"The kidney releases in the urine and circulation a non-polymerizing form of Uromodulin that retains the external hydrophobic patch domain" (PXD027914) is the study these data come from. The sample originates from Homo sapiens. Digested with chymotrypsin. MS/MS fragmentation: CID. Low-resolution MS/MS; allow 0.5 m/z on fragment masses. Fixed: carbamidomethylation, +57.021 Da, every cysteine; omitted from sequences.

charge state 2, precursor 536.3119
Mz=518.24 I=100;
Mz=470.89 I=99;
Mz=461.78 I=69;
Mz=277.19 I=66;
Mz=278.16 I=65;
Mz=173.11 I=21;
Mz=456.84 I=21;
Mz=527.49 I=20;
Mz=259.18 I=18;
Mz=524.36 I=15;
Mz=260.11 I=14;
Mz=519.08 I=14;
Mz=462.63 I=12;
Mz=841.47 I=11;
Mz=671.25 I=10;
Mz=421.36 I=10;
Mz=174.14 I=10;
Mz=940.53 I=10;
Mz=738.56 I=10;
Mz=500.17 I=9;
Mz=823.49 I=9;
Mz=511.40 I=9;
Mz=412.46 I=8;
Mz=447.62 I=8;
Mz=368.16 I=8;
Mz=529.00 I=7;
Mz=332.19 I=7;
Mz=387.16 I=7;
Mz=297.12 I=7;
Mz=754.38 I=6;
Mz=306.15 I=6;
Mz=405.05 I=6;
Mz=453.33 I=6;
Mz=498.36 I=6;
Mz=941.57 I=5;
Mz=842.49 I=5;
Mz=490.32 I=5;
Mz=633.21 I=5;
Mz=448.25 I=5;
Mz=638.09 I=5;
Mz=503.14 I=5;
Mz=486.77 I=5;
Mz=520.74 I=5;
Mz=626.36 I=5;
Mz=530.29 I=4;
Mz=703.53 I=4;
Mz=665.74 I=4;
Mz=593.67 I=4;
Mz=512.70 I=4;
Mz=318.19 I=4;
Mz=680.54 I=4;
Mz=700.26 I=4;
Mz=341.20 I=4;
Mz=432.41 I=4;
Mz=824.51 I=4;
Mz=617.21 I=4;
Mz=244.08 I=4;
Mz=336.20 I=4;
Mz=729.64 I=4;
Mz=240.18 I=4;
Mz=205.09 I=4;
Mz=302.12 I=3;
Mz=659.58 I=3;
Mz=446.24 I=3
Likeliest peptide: ALRAVDQSVL
Posterior probability: 99%
Not ruled out: none found
Modified residues: none
Elemental formula: C46H82N14O15
Calculated mass: 1070.6084 Da
Neutral mass: 1070.609 Da
Peptide ends: one end was not made by the enzyme
Stretches of unproven order: A1-R3, A4-V5
Fragment assignments: 318.19 = y3, 341.20 = b3, 421.36 = b8++, 446.24 = y4, 470.89 = b9++, 511.40 = b5, 527.49 = parent-H2O++, 626.36 = b6, 754.38 = b7, 823.49 = b8-H2O, 841.47 = b8, 842.49 = b8 isotope, 940.53 = b9, 941.57 = b9 isotope